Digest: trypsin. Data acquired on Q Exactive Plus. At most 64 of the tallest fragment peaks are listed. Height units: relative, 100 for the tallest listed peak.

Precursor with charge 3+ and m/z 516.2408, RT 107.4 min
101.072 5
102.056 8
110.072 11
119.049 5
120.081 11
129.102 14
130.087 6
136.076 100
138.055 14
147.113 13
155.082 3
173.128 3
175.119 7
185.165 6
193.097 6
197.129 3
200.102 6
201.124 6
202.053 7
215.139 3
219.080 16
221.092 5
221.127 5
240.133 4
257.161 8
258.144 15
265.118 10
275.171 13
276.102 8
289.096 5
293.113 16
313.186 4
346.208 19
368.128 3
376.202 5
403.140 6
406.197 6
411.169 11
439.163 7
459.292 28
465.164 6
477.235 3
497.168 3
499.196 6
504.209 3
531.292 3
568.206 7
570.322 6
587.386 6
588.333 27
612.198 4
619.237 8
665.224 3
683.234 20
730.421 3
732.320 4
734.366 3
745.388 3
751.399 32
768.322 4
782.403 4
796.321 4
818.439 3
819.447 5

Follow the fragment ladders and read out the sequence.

Neutral mass 1545.701 Da (precursor m/z 516.2408, 3+).

Take water plus a proton (19.018) as the start and read the y series from the C-terminus:
y1 147.113: +128.095 = K
y2 275.171: +128.058 = Q
y3 346.208: +71.037 = A
y4 459.292: +113.084 = L/I
y5 588.333: +129.041 = E
y6 751.399: +163.066 = Y
The last y ion falls 795.31 short of MH+, which corresponds to a gap, left open

b ions, from the N-terminus, starting at a proton (1.007):
b2 219.080: +218.073 = a mass that would fit A + M(+15.99), or M + S
b3 276.102: +57.022 = G
b4 439.163: +163.061 = Y
b5 568.206: +129.043 = E
b6 683.234: +115.028 = D
b7 796.321: +113.087 = L/I

Combined: <gap 218.073>GYEDLYELAQK. These steps give only the mass of each gap. L stands for leucine or isoleucine, which have the same mass.

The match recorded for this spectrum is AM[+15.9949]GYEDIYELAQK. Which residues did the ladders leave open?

AM[+15.9949] weighs 218.073, for the gap of 218.073.
Total: 1545.702 Da calculated, 1545.701 Da from the precursor.

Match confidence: 99%
Annotation: 147.113 y1, 275.171 y2, 346.208 y3, 459.292 y4, 588.333 y5, 751.399 y6, 376.202 y6++, 219.080 b2, 276.102 b3, 439.163 b4, 568.206 b5, 683.234 b6, 796.321 b7, 129.102 y1-H2O, 130.087 y1-NH3, 257.161 y2-H2O, 258.144 y2-NH3, 570.322 y5-H2O, 734.366 y6-NH3, 155.082 b2-CH4SO, 504.209 b5-CH4SO, 619.237 b6-CH4SO, 665.224 b6-H2O, 732.320 b7-CH4SO, 411.169 a4, 768.322 a7, 193.097 int(GY-CO), 200.102 int(AQ), 221.092 int(GY), 265.118 int(YE-CO), 293.113 int(YE), 313.186 int(LAQ), 368.128 int(M[+15.9949]GY), 406.197 int(IYE), 465.164 int(GYED), 477.235 int(YELA), 497.168 int(M[+15.9949]GYE), 101.072 Q immonium, 102.056 E immonium, 136.076 Y immonium